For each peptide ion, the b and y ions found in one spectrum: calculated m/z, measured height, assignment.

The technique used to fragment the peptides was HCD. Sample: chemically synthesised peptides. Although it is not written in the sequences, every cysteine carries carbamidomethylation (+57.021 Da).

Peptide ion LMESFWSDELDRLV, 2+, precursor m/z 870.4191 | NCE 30
	118.086: 1 = y1
	231.170: 4 = y2
	245.132: 48 = b2
	374.174: 22 = b3
	387.271: 25 = y3
	461.206: 15 = b4
	502.298: 13 = y4
	608.275: 7 = b5
	615.382: 17 = y5
	744.425: 18 = y6
	748.357: 3 = y12++
	755.338: 6 = b12++
	794.354: 6 = b6
	859.452: 32 = y7
	946.484: 98 = y8
	1132.563: 100 = y9
	1279.632: 34 = y10
	1366.664: 41 = y11
	1495.706: 28 = y12

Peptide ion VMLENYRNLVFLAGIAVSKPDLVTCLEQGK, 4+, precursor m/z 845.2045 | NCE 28
	147.113: 33 = y1
	204.134: 22 = y2
	231.116: 33 = b2
	332.193: 35 = y3
	461.235: 15 = y4
	510.750: 19 = b8++
	567.292: 61 = b9++
	574.320: 25 = y5
	616.826: 29 = b10++
	690.361: 36 = b11++
	694.366: 16 = y12++
	734.350: 30 = y6
	737.882: 24 = y13++
	787.416: 42 = y14++
	822.935: 54 = y15++
	835.398: 56 = y7
	879.477: 26 = y16++
	907.988: 88 = y17++
	934.466: 34 = y8
	943.506: 85 = y18++
	1000.048: 23 = y19++
	1020.493: 25 = b8
	1047.550: 37 = y9
	1073.583: 30 = y20++
	1133.577: 31 = b9
	1232.646: 45 = b10
	1259.630: 100 = y11
	1379.714: 24 = b11

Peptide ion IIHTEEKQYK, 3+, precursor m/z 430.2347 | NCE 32
	147.113: 38 = y1
	227.175: 9 = b2
	283.668: 4 = y4++
	310.176: 42 = y2
	364.234: 9 = b3
	438.235: 14 = y3
	463.235: 16 = y7++
	531.764: 100 = y8++
	566.330: 11 = y4
	588.306: 23 = y9++
	594.325: 3 = b5
	695.372: 10 = y5
	824.415: 17 = y6
	925.463: 40 = y7

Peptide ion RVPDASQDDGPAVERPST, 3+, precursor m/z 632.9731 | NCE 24
	120.066: 31 = y1
	256.177: 23 = b2
	270.150: 5 = b5++
	304.150: 14 = y3
	344.685: 4 = y6++
	428.730: 100 = y8++
	435.209: 7 = b8++
	457.241: 31 = y9++
	460.251: 25 = y4
	468.257: 12 = b4
	521.233: 13 = b10++
	539.294: 37 = b5
	569.760: 12 = b11++
	589.294: 95 = y5
	605.278: 22 = b12++
	626.326: 34 = b6
	654.813: 12 = b13++
	688.362: 55 = y6
	754.384: 15 = b7
	759.400: 27 = y7
	797.384: 25 = b15++
	821.371: 9 = y16++
	856.452: 37 = y8
	869.411: 12 = b8
	913.474: 18 = y9
	984.438: 23 = b9
	1028.501: 15 = y10
	1041.460: 42 = b10
	1143.528: 16 = y11
	1209.549: 6 = b12

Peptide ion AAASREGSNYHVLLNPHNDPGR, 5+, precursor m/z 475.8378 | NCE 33
	143.081: 17 = b2
	175.119: 8 = y1
	214.119: 1 = b3
	329.193: 100 = y3
	348.165: 10 = y6++
	396.691: 19 = y7++
	444.220: 6 = y4
	453.712: 4 = y8++
	456.909: 6 = y12+++
	457.252: 5 = b5
	510.254: 4 = y9++
	511.264: 2 = y13+++
	549.278: 1 = y14+++
	558.263: 23 = y5
	566.797: 10 = y10++
	586.294: 1 = b6
	597.296: 3 = y16+++
	616.331: 8 = y11++
	643.316: 9 = b7
	684.860: 3 = y12++
	695.322: 7 = y6
	721.354: 11 = y19+++
	792.375: 13 = y7
	906.418: 4 = y8
	1019.502: 1 = y9
	1132.586: 1 = y10

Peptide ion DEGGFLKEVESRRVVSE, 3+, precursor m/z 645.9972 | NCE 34
	148.060: 5 = y1
	235.092: 5 = y2
	245.077: 29 = b2
	302.098: 7 = b3
	334.161: 1 = y3
	359.120: 7 = b4
	416.735: 29 = y7++
	481.257: 1 = y8++
	506.188: 2 = b5
	530.791: 15 = y9++
	589.330: 2 = y5
	595.312: 16 = y10++
	659.360: 38 = y11++
	715.902: 40 = y12++
	789.436: 15 = y13++
	817.947: 21 = y14++
	832.464: 2 = y7
	846.457: 100 = y15++
	851.450: 1 = b15++
	876.410: 1 = b8
	910.979: 2 = y16++
	961.506: 1 = y8
	1060.575: 1 = y9
	1104.521: 1 = b10

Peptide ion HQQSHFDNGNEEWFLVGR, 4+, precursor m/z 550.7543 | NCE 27
	175.119: 2 = y1
	222.650: 2 = y4++
	232.140: 12 = y2
	266.125: 2 = b2
	296.184: 6 = y5++
	331.209: 30 = y3
	389.224: 3 = y6++
	432.178: 4 = b11+++
	440.688: 2 = b7++
	444.293: 54 = y4
	497.710: 4 = b8++
	526.221: 9 = b9++
	537.219: 4 = b13+++
	583.242: 23 = b10++
	591.361: 58 = y5
	618.274: 2 = b5
	647.763: 49 = b11++
	712.285: 100 = b12++
	765.343: 2 = b6
	777.441: 27 = y6
	805.324: 25 = b13++
	878.859: 10 = b14++
	880.370: 1 = b7
	906.483: 2 = y7
	994.413: 2 = b8
	1423.562: 2 = b12

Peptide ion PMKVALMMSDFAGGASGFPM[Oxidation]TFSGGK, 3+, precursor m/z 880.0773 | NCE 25
	147.113: 11 = y1
	204.134: 5 = y2
	229.101: 3 = b2
	261.156: 17 = y3
	348.188: 23 = y4
	357.195: 14 = b3
	420.700: 40 = y8++
	456.264: 6 = b4
	494.234: 10 = y9++
	495.253: 9 = b9++
	495.256: 9 = y5
	527.301: 8 = b5
	552.766: 25 = b10++
	566.261: 10 = y11++
	596.304: 11 = y6
	601.779: 5 = y12++
	630.290: 5 = y13++
	640.385: 16 = b6
	658.801: 7 = y14++
	661.819: 5 = b12++
	694.319: 9 = y15++
	718.840: 6 = b14++
	754.359: 9 = b15++
	771.426: 15 = b7
	797.875: 6 = b16++
	826.386: 9 = b17++
	840.392: 100 = y8
	899.920: 7 = b18++
	902.466: 14 = b8
	987.460: 16 = y9
	1044.482: 29 = y10
	1104.525: 21 = b10
	1131.514: 47 = y11
	1202.551: 13 = y12
	1251.593: 7 = b11
	1259.573: 10 = y13
	1316.594: 25 = y14
	1322.630: 9 = b12
	1387.631: 11 = y15

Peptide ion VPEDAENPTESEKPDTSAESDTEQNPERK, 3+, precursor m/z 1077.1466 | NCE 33
	197.128: 30 = b2
	303.214: 22 = y2
	326.171: 16 = b3
	441.198: 29 = b4
	501.254: 9 = y8++
	512.235: 18 = b5
	529.309: 43 = y4
	602.284: 13 = y10++
	641.278: 33 = b6
	643.352: 20 = y5
	666.805: 6 = y11++
	702.323: 4 = y12++
	745.840: 7 = y13++
	755.321: 47 = b7
	771.411: 22 = y6
	796.363: 18 = y14++
	819.860: 4 = b15++
	853.877: 2 = y15++
	900.453: 12 = y7
	902.403: 60 = y16++
	966.451: 26 = y17++
	1001.501: 44 = y8
	1030.972: 6 = y18++
	1057.456: 3 = b20++
	1074.488: 25 = y19++
	1082.464: 9 = b10
	1116.528: 16 = y9
	1139.009: 11 = y20++
	1165.493: 3 = b22++
	1189.533: 7 = y21++
	1203.560: 33 = y10
	1238.060: 100 = y22++
	1295.081: 35 = y23++
	1298.538: 8 = b12
	1332.603: 20 = y11
	1359.602: 18 = y24++
	1395.121: 18 = y25++
	1403.640: 15 = y12
	1426.633: 5 = b13
	1452.634: 20 = y26++
	1490.672: 13 = y13
	1517.156: 21 = y27++
	1565.682: 7 = y28++
	1591.719: 18 = y14
	1706.746: 4 = y15
	1803.799: 37 = y16
	1931.894: 3 = y17

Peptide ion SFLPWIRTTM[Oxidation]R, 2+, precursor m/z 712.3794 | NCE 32
	175.119: 70 = y1
	235.108: 100 = b2
	348.192: 16 = b3
	397.221: 10 = y6++
	524.250: 7 = y4
	538.787: 18 = y8++
	595.329: 8 = y9++
	1076.567: 9 = y8
	1249.640: 10 = b10

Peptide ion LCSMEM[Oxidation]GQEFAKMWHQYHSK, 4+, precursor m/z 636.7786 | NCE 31
	147.113: 58 = y1
	234.145: 45 = y2
	274.122: 99 = b2
	361.154: 25 = b3
	371.204: 17 = y3
	534.267: 42 = y4
	592.947: 13 = y14+++
	622.803: 14 = y9++
	641.959: 20 = y15+++
	658.322: 53 = y10++
	662.326: 38 = y5
	731.856: 85 = y11++
	757.664: 51 = y18+++
	796.377: 61 = y12++
	799.385: 100 = y6
	888.917: 84 = y14++
	962.435: 55 = y15++
	985.464: 44 = y7
	1026.956: 24 = y16++